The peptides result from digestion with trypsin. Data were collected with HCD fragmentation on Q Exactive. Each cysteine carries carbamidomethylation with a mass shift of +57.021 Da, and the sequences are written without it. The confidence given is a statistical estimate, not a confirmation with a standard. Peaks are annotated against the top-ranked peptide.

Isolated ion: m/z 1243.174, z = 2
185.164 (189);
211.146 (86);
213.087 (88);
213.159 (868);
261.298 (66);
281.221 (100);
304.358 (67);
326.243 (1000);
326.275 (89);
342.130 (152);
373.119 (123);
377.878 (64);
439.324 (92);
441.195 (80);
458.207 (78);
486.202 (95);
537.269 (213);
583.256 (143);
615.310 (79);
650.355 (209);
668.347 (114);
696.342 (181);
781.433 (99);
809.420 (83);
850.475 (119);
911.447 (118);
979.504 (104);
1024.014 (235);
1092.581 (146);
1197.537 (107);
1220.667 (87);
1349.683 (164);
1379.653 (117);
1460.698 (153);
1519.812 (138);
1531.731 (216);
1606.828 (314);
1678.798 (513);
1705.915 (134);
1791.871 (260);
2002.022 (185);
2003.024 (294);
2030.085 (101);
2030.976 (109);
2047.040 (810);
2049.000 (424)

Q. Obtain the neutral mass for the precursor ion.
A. Subtract 1.00728 from the m/z and multiply the result by 2: 2484.333 Da.

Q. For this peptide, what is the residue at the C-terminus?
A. Lysine (K)

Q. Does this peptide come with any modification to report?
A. Nope.

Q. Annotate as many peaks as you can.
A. a2 = 185.164; internal PD = 213.087; b2 = 213.159; b3 = 326.243; internal PDE = 342.130; b4 = 439.324; internal PDEV = 441.195; y4 = 537.269; y5 = 650.355; y7 = 850.475; y8 = 979.504; y18++ = 1024.014; y9 = 1092.581; y10 = 1220.667; y11 = 1349.683; y13 = 1519.812; y14 = 1606.828; y15 = 1705.915; y18 = 2047.040

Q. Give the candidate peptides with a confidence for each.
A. LVLLPDEVSGLEQLESIINFEK (0.99)

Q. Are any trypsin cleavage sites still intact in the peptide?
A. Zero.

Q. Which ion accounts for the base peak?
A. The ion b3 accounts for m/z 326.243: the first 3 residues (LVL), charge 1+.